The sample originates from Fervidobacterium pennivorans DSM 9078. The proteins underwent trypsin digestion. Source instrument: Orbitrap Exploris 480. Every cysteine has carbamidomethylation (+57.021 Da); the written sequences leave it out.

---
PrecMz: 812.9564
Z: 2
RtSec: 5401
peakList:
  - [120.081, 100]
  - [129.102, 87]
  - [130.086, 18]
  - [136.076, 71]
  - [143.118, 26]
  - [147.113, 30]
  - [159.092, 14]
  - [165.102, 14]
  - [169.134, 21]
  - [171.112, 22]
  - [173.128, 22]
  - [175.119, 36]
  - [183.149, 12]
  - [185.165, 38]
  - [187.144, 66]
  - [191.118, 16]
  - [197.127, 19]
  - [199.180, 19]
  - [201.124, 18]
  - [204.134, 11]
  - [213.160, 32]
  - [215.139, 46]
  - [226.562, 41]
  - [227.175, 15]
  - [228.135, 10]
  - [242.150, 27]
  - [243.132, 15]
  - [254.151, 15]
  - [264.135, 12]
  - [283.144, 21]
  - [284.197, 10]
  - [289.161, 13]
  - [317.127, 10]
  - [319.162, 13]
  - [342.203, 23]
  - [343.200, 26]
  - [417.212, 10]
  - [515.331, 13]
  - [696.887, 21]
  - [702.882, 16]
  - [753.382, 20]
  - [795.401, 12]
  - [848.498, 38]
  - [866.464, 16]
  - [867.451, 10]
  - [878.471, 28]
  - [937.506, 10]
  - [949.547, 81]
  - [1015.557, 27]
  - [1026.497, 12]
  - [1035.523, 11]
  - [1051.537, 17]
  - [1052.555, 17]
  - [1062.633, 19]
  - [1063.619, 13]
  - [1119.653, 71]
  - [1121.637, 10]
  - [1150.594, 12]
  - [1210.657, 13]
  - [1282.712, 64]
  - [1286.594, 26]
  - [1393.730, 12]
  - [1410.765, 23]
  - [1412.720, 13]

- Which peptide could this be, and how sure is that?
  TIQYGITGYIILGGR, 0.99

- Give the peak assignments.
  {"immonium Y": 136.076, "y1": 175.119, "a2": 187.144, "b2-H2O": 197.127, "b2": 215.139, "internal LGG": 228.135, "internal ILG": 284.197, "y3": 289.161, "b3": 343.200, "y5": 515.331, "y13-H2O++": 696.887, "y8": 848.498, "y9": 949.547, "y10": 1062.633, "y11": 1119.653, "y12": 1282.712, "y13-NH3": 1393.730, "y13": 1410.765}
Probably co-isolated: IVEMVNAIFSGDISK (2+), giving y1 147.113, b2 213.160, b3 342.203, y7 753.382, y8 866.464, y10 1051.537